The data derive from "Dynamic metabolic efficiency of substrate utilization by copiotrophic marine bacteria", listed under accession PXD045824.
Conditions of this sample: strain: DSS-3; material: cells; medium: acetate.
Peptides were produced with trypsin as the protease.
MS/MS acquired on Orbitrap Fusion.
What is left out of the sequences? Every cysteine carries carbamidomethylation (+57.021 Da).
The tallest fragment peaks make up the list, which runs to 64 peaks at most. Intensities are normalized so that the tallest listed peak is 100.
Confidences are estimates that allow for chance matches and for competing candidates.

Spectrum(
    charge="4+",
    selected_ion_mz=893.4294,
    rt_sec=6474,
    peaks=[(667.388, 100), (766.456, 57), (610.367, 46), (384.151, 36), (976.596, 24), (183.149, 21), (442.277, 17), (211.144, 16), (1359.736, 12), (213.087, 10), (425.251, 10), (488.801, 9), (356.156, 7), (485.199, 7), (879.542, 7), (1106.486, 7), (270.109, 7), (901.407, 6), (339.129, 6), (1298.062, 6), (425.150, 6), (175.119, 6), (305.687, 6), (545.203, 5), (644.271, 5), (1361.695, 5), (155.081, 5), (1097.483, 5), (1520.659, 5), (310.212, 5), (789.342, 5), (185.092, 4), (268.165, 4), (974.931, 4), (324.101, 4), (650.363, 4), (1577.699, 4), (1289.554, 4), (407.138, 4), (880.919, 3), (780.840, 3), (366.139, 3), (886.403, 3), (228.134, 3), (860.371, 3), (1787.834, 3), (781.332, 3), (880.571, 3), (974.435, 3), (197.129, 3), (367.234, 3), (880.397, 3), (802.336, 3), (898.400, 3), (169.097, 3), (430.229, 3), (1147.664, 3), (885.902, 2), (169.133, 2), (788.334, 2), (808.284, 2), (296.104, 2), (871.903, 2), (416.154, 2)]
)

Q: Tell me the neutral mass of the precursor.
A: Using (m/z − 1.00728) × 4, the mass is 3569.688 Da.

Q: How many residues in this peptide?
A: Its length is 34 residues.

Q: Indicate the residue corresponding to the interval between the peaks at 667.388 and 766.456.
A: Spacing 99.068 -> valine (V), residue mass 99.068.

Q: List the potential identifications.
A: {"VPSCAESGLKDDFNGPICYTPDGNPLVGPAPGLR": 0.99}

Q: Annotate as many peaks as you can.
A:
y1 175.119
y4 442.277
y6 610.367
y6^2+ 305.687
y7 667.388
y8 766.456
y9 879.542
y10 976.596
y10^2+ 488.801
y12 1147.664
y14 1359.736
b2 197.129
b6 644.271
b9 901.407
b14 1520.659
b15 1577.699
b15^2+ 789.342
b17 1787.834
b18^2+ 974.435
b20^2+ 1106.486
b24^2+ 1298.062
y4-NH3 425.251
y7-NH3 650.363
b15-NH3^2+ 780.840
b17-NH3^2+ 885.902
b20-H2O^2+ 1097.483
b24-NH3^2+ 1289.554
a2 169.133
internal GP 155.081
internal PA 169.097
internal PI-CO 183.149
internal PS 185.092
internal PI 211.144
internal PD 213.087
internal GPI 268.165
internal PDG 270.109
internal CY-CO 296.104
internal PLV 310.212
internal CY 324.101
internal PLVG 367.234
internal PDGN 384.151
internal CYT-H2O 407.138
internal CYT 425.150
internal PSCAE 545.203
b17-NH3^2+ isotope 886.403
b18^2+ isotope 974.931

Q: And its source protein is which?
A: Aminomethyl transferase family protein (SPO0635, Q5LVR5, Ruegeria pomeroyi), residues 323 to 356.

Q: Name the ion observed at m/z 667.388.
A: The annotation at m/z 667.388 is y7, which stands for the last 7 residues (GPAPGLR), charge 1+.

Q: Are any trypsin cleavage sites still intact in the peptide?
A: After K10; 1 in total.

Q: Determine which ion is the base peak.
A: The peak at m/z 667.388 belongs to y7, i.e. the last 7 residues (GPAPGLR), charge 1+.